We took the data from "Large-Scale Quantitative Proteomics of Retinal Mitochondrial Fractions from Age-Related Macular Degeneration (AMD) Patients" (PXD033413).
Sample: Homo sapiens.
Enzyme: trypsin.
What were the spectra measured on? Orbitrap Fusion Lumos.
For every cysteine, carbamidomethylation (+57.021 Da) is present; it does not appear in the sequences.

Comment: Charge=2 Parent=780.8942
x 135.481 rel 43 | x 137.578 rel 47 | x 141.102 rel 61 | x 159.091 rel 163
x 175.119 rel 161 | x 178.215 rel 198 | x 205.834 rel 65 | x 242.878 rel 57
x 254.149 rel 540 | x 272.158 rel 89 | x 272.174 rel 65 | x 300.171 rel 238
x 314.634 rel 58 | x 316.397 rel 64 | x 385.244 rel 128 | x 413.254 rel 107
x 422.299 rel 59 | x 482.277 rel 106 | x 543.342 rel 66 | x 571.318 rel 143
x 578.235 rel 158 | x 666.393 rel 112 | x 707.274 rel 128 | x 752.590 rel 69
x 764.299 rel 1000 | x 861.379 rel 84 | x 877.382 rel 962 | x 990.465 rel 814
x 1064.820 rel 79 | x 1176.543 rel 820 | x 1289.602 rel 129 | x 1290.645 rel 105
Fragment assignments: y6 = 764.30, y7 = 877.38, y9 = 1176.54, y8 = 990.47, b3-H2O = 254.15, int LW = 300.17, immonium W = 159.09, y1 = 175.12, y4 = 578.24, b5 = 571.32, y5 = 707.27, b4 = 385.24, b6-H2O = 666.39, int ILW = 413.25, b3 = 272.16, int LW-CO = 272.17
Suggested sequence: ASILWLIGENCER
Match confidence: 0.99
Mods: only the fixed ones
Chemical formula: C68H109N19O21S
Monoisotopic mass: 1559.7766 Da
Error: -1.8 ppm
Explained intensity: 81%
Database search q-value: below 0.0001
Protein: AP-3 complex subunit beta-1 (AP3B1, O00203)
Position in protein: 497-509
Organism: Homo sapiens
Neutral mass: 1559.774 Da
Stretches of unproven order: A1-I3, N10-E12